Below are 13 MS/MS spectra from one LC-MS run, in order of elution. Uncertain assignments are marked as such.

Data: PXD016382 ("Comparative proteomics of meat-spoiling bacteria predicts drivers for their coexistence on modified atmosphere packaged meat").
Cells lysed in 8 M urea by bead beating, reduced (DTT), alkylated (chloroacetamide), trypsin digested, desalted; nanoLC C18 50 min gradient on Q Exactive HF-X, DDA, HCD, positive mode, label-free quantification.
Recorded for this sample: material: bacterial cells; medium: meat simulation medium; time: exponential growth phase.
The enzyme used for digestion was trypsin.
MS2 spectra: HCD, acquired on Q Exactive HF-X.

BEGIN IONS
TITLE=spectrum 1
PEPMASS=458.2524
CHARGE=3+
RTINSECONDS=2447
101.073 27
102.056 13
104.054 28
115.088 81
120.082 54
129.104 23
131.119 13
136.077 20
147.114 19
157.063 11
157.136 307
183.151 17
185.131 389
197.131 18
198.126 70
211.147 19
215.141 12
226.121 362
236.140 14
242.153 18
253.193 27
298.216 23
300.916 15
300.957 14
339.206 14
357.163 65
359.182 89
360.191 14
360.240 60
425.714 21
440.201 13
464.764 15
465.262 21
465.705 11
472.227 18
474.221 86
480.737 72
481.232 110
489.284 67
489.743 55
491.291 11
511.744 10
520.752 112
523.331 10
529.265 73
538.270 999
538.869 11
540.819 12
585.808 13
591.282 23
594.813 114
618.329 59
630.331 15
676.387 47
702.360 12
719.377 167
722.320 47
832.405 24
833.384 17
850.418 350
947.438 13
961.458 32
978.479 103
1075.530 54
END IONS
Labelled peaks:
538.270 y9^2+
185.131 b2
226.121 internal-PQ
850.418 y7
157.136 a2
719.377 y6
594.813 y10^2+
481.232 y8-NH3^2+
978.479 y8
359.182 y9^3+
529.265 y9-H2O^2+
480.737 y8-H2O^2+
198.126 internal-PQ-CO
489.284 y4
357.163 internal-PQM
360.240 y3
618.329 y5
489.743 y8^2+
1075.530 y9
961.458 y8-NH3
104.054 immonium M
101.073 immonium Q
832.405 y7-H2O
129.104 y1-H2O
298.216 b3
425.714 y7^2+
211.147 internal-IP
147.114 y1
183.151 internal-IP-CO
630.331 y11^2+
236.140 y4-H2O^2+
339.206 internal-IPQ
360.191 y6^2+
102.056 immonium E
585.808 y10-H2O^2+
523.331 b5
Hits:
* LAIPQMTEEGRK (99%)
Precursor neutral mass: 1371.735 Da

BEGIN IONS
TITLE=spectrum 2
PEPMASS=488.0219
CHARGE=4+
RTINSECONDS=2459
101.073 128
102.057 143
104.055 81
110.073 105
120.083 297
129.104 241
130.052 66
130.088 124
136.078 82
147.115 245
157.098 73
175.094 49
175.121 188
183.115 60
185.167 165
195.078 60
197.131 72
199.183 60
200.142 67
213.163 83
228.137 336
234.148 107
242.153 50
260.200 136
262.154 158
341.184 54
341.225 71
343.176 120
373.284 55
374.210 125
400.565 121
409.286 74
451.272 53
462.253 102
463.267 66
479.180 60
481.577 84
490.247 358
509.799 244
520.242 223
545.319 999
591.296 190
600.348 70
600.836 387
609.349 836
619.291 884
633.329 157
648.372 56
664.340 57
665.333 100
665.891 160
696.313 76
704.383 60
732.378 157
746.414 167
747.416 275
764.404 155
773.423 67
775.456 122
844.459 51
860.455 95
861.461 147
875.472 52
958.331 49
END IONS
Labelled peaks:
545.319 y9^2+
619.291 b5
609.349 y10^2+
600.836 y10-NH3^2+
490.247 b4
228.137 internal-QV
120.083 immonium F
509.799 y8^2+
591.296 a5
175.121 y1
185.167 internal-VI-CO
665.891 y11^2+
732.378 b6
102.057 immonium E
101.073 immonium Q
775.456 y6
343.176 b3
462.253 a4
213.163 internal-VI
136.078 immonium Y
341.225 internal-QVI
600.348 y10-H2O^2+
200.142 internal-QV-CO
704.383 a6
451.272 y3
242.153 internal-LQ
Hits:
* REGFELQASRPQVIYR (99%)
Precursor neutral mass: 1948.058 Da

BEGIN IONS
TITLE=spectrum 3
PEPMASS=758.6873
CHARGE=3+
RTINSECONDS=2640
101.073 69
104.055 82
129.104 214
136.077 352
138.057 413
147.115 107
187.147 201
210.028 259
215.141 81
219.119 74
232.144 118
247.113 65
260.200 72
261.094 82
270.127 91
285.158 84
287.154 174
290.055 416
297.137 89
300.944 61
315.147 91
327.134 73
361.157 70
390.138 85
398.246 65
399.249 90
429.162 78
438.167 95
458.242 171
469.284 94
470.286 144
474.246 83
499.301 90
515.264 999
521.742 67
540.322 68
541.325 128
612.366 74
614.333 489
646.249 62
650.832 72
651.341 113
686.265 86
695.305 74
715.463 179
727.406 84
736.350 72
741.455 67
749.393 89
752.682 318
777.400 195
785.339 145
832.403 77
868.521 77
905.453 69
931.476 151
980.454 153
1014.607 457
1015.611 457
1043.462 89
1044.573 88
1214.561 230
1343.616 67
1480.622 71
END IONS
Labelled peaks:
515.264 y5
614.333 y6
136.077 immonium Y
752.682 prec-H2O^3+
1214.561 y11-NH3
777.400 y7
458.242 y4
980.454 y17-NH3^2+
232.144 y2
270.127 a2
1043.462 b8
390.138 internal-MEE
104.055 immonium M
429.162 b3
327.134 internal-PND
736.350 y13-NH3^2+
1480.622 b12-NH3
101.073 immonium Q
905.453 y8
1343.616 y12-NH3
Hits:
* [Gln->pyro-Glu]-QWMEEVKEPNDQYVGPEGR (90%)
Precursor neutral mass: 2273.040 Da
Probably co-isolated: M[Oxidation]VNLIVASHGDFAK (2+, m/z 759.40): y1 147.115, b2 247.113, b3 361.157, b4 474.246, y8 832.403, y9 931.476

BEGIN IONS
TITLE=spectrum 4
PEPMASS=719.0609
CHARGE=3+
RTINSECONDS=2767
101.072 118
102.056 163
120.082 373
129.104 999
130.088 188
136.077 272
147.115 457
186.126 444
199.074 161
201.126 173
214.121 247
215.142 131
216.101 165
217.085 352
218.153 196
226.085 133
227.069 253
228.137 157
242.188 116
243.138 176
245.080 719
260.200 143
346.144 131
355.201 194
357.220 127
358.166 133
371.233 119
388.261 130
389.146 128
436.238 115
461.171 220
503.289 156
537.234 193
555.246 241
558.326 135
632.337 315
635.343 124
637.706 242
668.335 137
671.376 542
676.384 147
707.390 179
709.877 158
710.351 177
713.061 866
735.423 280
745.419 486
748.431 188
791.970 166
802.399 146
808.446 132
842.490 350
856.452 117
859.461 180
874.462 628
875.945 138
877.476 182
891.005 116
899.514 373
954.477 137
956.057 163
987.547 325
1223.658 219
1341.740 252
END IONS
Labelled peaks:
129.104 y1-H2O
713.061 prec-H2O^3+
245.080 b2
874.462 y7
671.376 y11^2+
745.419 y6
147.115 y1
899.514 y15^2+
217.085 a2
842.490 y14^2+
987.547 y8
632.337 y5
735.423 y12^2+
227.069 b2-H2O
1341.740 y11
637.706 y16^3+
555.246 b5-H2O
355.201 internal-KPE
130.088 y1-NH3
243.138 internal-IE
791.970 y13^2+
216.101 internal-NT
102.056 a1
956.057 y16^2+
228.137 internal-LN
503.289 y4
260.200 y2
875.945 b15-NH3^2+
668.335 b6-H2O
558.326 y9^2+
358.166 b3
215.142 internal-TL
388.261 y3
371.233 y3-NH3
101.072 immonium Q
856.452 y7-H2O
891.005 y15-NH3^2+
242.188 y2-H2O
Hits:
* EDLNTLKPEKIELEDQLK (99%)
Source protein: Peptide chain release factor 1 (prfA, A0AB35G212); Species: Leuconostoc gelidum; Precursor neutral mass: 2154.161 Da

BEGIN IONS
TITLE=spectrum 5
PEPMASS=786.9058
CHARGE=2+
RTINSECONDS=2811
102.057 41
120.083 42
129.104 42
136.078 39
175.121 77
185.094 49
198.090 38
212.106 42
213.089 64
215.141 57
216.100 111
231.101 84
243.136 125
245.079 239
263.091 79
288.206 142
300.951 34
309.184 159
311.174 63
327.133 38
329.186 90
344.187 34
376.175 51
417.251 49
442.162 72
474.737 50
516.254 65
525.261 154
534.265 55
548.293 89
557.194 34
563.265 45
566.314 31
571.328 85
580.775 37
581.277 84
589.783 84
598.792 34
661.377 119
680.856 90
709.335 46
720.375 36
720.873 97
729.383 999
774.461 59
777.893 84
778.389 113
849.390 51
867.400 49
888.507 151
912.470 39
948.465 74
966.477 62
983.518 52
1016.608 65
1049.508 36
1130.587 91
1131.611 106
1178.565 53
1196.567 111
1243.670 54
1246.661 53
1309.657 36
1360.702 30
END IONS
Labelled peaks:
729.383 y12^2+
888.507 y7
288.206 y2
243.136 internal-EI
661.377 y5
778.389 prec-NH3^2+
720.873 y12-NH3^2+
680.856 y11^2+
548.293 y4
777.893 prec-H2O^2+
175.121 y1
442.162 b4
1016.608 y8
213.089 b2
774.461 y6
215.141 internal-EI-CO
1246.661 y10
417.251 y3
185.094 a2
212.106 internal-PN
102.057 immonium E
327.133 b3
720.375 y12-H2O^2+
557.194 b5
566.314 y9^2+
1360.702 y11
Hits:
* DPNDDKNIIMEIR (90%)
Precursor neutral mass: 1571.797 Da
Probably co-isolated: EGGHTVGAGTVTEIED (2+, m/z 786.37): y2 263.091, y3 376.175, b6 581.277, b8 709.335, b10 867.400, b11 966.477, b13 1196.567, b14 1309.657

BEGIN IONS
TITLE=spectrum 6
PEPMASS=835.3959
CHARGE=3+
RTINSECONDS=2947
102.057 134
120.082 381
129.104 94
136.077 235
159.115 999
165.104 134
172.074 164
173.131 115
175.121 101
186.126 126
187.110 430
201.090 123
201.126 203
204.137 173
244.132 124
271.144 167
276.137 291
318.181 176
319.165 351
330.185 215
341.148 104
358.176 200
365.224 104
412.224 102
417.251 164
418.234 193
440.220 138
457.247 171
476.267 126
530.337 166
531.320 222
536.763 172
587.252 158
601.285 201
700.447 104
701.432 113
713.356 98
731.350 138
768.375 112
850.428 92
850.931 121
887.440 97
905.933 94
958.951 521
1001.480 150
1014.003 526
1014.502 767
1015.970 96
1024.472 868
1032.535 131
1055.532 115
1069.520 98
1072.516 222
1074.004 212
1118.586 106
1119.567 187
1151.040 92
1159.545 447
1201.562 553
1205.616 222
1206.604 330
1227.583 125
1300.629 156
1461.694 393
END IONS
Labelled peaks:
159.115 a2
1024.472 y18^2+
958.951 y17^2+
1159.545 y21^2+
187.110 b2
1461.694 y13
120.082 immonium F
136.077 immonium Y
1074.004 y19^2+
201.126 internal-SI
358.176 b4
457.247 b5
271.144 internal-VGN
172.074 internal-GN
731.350 y13^2+
440.220 b5-NH3
102.057 immonium E
476.267 y4
1227.583 y11
244.132 b3
201.090 internal-EA
173.131 internal-SI-CO
1055.532 y9
768.375 y6
341.148 b4-NH3
175.121 y1
Hits:
* SVGNVMGNFHPHGDSSIYEAMVR (99%)
Precursor neutral mass: 2503.166 Da

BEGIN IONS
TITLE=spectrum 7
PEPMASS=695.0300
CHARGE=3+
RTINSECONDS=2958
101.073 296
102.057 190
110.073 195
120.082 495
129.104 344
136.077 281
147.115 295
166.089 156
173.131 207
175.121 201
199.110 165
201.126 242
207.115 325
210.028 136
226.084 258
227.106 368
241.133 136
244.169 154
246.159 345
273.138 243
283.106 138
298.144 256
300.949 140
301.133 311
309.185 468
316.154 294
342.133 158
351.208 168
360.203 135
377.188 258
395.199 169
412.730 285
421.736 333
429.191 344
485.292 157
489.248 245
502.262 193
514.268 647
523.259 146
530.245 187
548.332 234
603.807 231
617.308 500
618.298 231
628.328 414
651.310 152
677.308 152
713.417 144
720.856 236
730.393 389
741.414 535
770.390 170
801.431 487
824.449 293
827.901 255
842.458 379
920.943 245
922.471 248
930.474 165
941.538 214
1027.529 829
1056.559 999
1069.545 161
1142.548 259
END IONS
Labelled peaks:
1056.559 b9
1027.529 y9
514.268 y9^2+
741.414 b6
617.308 y5
801.431 y7
628.328 b5
730.393 y6
842.458 b7
227.106 internal-PE
246.159 y2
421.736 b7^2+
101.073 immonium Q
316.154 internal-TVD
824.449 b7-H2O
412.730 b7-H2O^2+
1142.548 y10
298.144 internal-PEA
489.248 y4
201.126 internal-TV
941.538 b8
173.131 internal-TV-CO
175.121 y1
102.057 immonium E
199.110 internal-PE-CO
930.474 y8
342.133 internal-DPE
713.417 a6
241.133 b2-NH3
360.203 y3
Hits:
* TRPSWITVDPEAIQENAR (99%)
Source protein: Alanine racemase (alr, A0AB35FXI2); Species: Leuconostoc gelidum; Precursor neutral mass: 2082.068 Da

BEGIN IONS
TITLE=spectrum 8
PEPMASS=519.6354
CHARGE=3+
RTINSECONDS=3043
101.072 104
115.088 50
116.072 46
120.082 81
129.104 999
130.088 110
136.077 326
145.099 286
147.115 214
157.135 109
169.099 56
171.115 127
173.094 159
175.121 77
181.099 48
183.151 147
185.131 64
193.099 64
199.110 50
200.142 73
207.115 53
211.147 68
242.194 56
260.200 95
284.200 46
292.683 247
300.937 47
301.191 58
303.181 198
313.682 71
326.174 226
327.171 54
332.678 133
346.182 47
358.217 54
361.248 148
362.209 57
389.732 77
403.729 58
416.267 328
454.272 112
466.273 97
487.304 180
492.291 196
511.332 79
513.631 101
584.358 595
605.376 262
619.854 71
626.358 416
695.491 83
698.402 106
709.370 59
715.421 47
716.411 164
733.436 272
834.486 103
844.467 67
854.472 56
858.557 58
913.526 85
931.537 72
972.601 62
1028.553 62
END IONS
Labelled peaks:
129.104 y1-H2O
626.358 b6
145.099 a2
733.436 y6
605.376 y5
326.174 internal-PID
147.115 y1
492.291 y4
716.411 y6-NH3
173.094 b2
361.248 y3
454.272 internal-KPID
130.088 y1-NH3
101.072 immonium Q
834.486 y7
513.631 prec-H2O^3+
466.273 y8^2+
260.200 y2
913.526 y8-H2O
511.332 b5
931.537 y8
313.682 b6^2+
619.854 y11-H2O^2+
1028.553 y9-H2O
403.729 b8-H2O^2+
301.191 b3
362.209 b7^2+
358.217 y6-H2O^2+
327.171 internal-PTQ
346.182 internal-LMT
715.421 y6-H2O
Hits:
* TAKPIDPTQLMTLK (99%)
Precursor neutral mass: 1555.884 Da

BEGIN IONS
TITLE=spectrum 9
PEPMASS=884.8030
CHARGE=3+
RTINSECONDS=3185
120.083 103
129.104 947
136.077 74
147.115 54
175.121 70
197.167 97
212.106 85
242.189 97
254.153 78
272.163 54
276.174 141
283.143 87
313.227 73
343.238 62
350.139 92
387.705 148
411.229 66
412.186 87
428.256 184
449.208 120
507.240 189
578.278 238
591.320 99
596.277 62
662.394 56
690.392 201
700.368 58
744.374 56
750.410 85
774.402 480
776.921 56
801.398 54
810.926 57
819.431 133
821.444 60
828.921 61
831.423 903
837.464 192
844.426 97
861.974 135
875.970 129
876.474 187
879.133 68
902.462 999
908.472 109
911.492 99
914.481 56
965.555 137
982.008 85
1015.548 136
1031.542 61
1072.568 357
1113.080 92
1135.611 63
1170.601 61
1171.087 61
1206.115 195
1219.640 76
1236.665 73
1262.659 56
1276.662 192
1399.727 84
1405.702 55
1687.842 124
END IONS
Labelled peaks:
902.462 y10
831.423 y9
774.402 y8
1072.568 y12
578.278 y6
690.392 b6
1206.115 y24^2+
837.464 b7
1276.662 y14
507.240 y5
876.474 b16^2+ M+1
428.256 b4
387.705 y8^2+
276.174 internal-FK
965.555 b8
1015.548 y11
819.431 b15^2+
875.970 b16^2+
1687.842 y18
449.208 internal-ADYV
908.472 y19^2+
120.083 immonium F
591.320 b5
911.492 b17^2+
242.189 b2
844.426 y18^2+
1113.080 y22^2+
350.139 internal-ADY
412.186 internal-PNAE
283.143 internal-PNA
212.106 internal-PN
982.008 y20^2+
254.153 internal-GPV
1219.640 y13
136.077 immonium Y
313.227 b3
175.121 y1
879.133 prec-NH3^3+
411.229 b4-NH3
1031.542 y21^2+
662.394 a6
1262.659 y25^2+
1405.702 y15
Hits:
* KIADYVFKPNAEGFGIAGPVAGMSGR (99%)
Source protein: Aldehyde-alcohol dehydrogenase (adhE, A0AB35G039); Species: Leuconostoc gelidum; Precursor neutral mass: 2651.387 Da

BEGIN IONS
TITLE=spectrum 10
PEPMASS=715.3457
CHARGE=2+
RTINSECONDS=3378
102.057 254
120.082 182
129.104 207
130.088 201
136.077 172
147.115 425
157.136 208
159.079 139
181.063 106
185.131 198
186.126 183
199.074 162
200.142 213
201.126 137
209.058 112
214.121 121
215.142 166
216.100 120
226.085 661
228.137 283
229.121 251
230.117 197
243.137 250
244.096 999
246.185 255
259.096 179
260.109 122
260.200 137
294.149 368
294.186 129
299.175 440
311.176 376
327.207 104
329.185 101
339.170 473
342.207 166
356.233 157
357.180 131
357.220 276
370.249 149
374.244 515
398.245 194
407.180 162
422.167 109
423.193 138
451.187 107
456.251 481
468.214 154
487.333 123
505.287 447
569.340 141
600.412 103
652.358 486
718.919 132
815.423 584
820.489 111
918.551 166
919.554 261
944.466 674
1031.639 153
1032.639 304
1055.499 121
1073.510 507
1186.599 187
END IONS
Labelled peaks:
244.096 b2
944.466 y7
226.085 b2-H2O
815.423 y6
374.244 y3
1073.510 y8
652.358 y5
339.170 b3-H2O
505.287 y4
147.115 y1
228.137 internal-NL
357.220 y3-NH3
246.185 y2
102.057 a1
243.137 internal-LE
200.142 internal-NL-CO
129.104 y1-H2O
130.088 y1-NH3
1186.599 y9
120.082 immonium F
259.096 internal-EE
136.077 immonium Y
215.142 internal-LE-CO
407.180 internal-FMQ
356.233 y3-H2O
468.214 b4-H2O
357.180 b3
260.109 internal-MQ
1055.499 y8-H2O
216.100 a2
329.185 a3
Hits:
* ENLEEYFMQVK (99%)
Precursor neutral mass: 1428.677 Da
Probably co-isolated: ALNVLVQQGVIFK (2+, m/z 714.94): b2 185.131, y2 294.186, b3 299.175, b4 398.245, y8 918.551, y9 1031.639

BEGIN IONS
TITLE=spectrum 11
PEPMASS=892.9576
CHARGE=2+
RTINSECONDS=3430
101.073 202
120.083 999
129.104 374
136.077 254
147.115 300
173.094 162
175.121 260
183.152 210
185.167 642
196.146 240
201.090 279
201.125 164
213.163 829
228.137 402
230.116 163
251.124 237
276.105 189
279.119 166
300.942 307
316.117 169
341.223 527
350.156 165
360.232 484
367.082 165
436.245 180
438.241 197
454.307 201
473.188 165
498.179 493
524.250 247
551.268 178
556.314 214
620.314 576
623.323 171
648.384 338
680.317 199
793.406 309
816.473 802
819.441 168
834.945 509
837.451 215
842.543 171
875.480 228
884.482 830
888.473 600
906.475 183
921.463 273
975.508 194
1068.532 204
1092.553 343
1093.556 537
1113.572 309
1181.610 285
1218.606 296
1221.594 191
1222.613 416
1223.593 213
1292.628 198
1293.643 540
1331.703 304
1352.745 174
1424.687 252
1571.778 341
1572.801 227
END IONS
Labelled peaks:
120.083 immonium F
620.314 y6
129.104 y1-H2O
147.115 y1
1181.610 y11
921.463 b8
556.314 y6-CH4SO
1068.532 y10
101.073 immonium Q
276.105 b2
819.441 y15^2+
473.188 b4-H2O
Hits:
* M[Oxidation]QNTILFGMIPAGM[Oxidation]TK (90%)
Source protein: DUF2892 domain-containing protein (C122C_0205, A0A9Q3XSP9); Species: Leuconostoc gasicomitatum; Precursor neutral mass: 1783.901 Da

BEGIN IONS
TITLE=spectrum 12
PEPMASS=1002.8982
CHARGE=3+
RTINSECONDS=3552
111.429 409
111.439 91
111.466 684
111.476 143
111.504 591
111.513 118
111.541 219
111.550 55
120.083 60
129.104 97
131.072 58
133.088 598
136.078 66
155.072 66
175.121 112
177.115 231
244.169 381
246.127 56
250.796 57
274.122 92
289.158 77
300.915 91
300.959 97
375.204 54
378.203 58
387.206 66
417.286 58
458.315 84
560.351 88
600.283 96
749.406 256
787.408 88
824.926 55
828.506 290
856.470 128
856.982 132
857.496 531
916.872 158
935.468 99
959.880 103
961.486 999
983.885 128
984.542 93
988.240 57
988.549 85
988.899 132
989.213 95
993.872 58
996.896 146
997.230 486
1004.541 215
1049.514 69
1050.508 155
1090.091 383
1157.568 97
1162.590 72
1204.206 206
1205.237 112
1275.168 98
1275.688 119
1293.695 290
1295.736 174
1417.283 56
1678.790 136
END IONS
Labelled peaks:
857.496 y15^2+
997.230 prec-H2O^3+ M+1
1090.091 b20^2+
828.506 y7
1293.695 b12
1204.206 y22^2+
1295.736 y12
916.872 y25^3+
996.896 prec-H2O^3+
856.470 b15^2+
1275.688 b12-H2O
175.121 y1
959.880 y26^3+
600.283 b5
458.315 y4
136.078 immonium Y
Hits:
* EENARPLLIAADVYRPAAIDQLEILGR (60%)
* another sequence or form (40%)
Precursor neutral mass: 3005.673 Da

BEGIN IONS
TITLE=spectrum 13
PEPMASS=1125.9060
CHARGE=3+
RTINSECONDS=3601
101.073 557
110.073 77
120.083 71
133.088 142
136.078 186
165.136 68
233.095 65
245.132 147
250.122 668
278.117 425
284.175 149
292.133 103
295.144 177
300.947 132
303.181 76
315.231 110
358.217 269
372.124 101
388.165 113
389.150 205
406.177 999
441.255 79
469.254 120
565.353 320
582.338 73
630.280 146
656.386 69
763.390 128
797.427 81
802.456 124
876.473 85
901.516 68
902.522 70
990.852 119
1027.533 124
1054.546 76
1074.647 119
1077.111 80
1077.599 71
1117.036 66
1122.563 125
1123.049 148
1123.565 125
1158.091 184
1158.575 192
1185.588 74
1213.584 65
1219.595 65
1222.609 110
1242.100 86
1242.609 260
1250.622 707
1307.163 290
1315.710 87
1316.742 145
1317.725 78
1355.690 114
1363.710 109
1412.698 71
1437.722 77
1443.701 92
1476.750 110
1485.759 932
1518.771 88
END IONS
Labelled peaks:
406.177 b3
1485.759 y27^2+
1250.622 y23^2+
250.122 a2
101.073 immonium Q
278.117 b2
565.353 y5
1307.163 y24^2+
358.217 internal-PFL
1242.609 y11
389.150 b3-NH3
136.078 immonium Y
1158.091 y21^2+
284.175 y2
245.132 internal-PF
763.390 b6
1122.563 y20^2+
990.852 y27^3+
1355.690 y12
388.165 b3-H2O
1476.750 y27-H2O^2+
1363.710 y25^2+
292.133 internal-YQ
1518.771 y13
1242.100 y23-NH3^2+
876.473 b7
110.073 immonium H
1054.546 y9
1185.588 y10
120.083 immonium F
656.386 internal-PFLLGQ
1213.584 y22-NH3^2+
Hits:
* NYQPFLLGQAGTESLTHYLGMQEMTPALHK (90%)
Precursor neutral mass: 3374.696 Da